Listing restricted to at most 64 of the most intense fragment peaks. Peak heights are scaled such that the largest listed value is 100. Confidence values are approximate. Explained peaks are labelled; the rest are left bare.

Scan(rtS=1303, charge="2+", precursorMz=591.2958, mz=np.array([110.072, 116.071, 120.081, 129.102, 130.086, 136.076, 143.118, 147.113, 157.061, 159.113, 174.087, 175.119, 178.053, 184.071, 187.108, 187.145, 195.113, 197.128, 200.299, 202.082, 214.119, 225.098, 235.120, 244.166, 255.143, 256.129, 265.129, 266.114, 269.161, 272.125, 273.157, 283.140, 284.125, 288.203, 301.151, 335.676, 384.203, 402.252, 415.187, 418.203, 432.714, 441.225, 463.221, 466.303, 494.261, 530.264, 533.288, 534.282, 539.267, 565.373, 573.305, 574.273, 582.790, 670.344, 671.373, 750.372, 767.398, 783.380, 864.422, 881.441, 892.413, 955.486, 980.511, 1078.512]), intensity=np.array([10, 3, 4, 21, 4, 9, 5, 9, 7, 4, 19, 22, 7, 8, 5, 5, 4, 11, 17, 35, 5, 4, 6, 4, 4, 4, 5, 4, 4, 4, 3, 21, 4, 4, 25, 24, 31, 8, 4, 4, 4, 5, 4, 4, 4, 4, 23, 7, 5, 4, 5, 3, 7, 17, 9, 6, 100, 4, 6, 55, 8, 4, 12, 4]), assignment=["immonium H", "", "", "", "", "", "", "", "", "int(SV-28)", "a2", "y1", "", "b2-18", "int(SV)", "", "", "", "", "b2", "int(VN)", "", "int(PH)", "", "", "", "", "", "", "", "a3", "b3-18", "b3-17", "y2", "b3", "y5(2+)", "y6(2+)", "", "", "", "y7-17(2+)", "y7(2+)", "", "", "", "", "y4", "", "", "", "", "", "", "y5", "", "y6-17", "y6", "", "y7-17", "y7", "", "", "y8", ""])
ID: NSVNPHMNIR (confidence 0.99)
Molecular formula: C48H80N18O15S; Source protein: Apolipophorin (GEV33_014302, A0A8J6LD42); Residues: 1190-1199; Species: Tenebrio molitor; Observed mass: 1180.577 Da; Residues whose order the peaks leave open: N1-S2, M7-N8

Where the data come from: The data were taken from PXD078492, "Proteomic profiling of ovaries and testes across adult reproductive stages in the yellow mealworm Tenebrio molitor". Sample from Tenebrio molitor. The digest was prepared with trypsin. The measurements used Q Exactive HF as the mass spectrometer and HCD for fragmentation.